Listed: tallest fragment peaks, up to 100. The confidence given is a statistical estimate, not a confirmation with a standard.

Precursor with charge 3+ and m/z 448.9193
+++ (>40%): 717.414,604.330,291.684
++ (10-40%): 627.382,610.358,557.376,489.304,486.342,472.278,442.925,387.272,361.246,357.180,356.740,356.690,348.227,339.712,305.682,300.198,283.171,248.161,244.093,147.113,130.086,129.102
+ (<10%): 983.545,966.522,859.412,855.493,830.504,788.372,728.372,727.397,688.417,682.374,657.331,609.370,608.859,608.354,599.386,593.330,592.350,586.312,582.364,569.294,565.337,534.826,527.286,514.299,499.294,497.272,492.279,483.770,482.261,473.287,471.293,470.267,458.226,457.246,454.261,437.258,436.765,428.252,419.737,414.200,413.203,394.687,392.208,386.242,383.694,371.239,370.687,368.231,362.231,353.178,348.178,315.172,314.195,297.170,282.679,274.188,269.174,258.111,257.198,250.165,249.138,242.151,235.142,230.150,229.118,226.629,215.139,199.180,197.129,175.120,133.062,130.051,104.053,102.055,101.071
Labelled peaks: y1 (175.120), y2 (274.188), y3 (387.272), y4 (486.342), y5 (557.376), y6 (688.417), b4 (457.246), b6 (657.331), b7 (788.372), b7++ (394.687), b8 (859.412), b10-H2O++ (527.286), imm. E (102.055), imm. M (104.053)
Call: GRKDEAMAVLVR
How sure: 90%
Elemental formula: C56H101N19O17S
Monoisotopic mass: 1343.7344 Da
Bonds covered: 7 of 11
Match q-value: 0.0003
Observed mass: 1343.736 Da
Further peaks fit a co-eluting peptide: KKEQLIDQLTK (3+), giving y1 (147.113), y2 (248.161), b2 (257.198), y3 (361.246), b3 (386.242), y4 (489.304), b4 (514.299), y5 (604.330), b5 (627.382), y6 (717.414), y7 (830.504), b7 (855.493), b8 (983.545)

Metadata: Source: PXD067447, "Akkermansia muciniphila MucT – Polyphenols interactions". Taxon: Akkermansia muciniphila ATCC BAA-835. Sample conditions: strain: MucT (ATCC BAA-835); material: cells; medium: basal medium; treatment: vehicle control; time: 12 h. The digest was prepared with trypsin. Peptides were fragmented with HCD and the spectra were recorded on Orbitrap Exploris 480.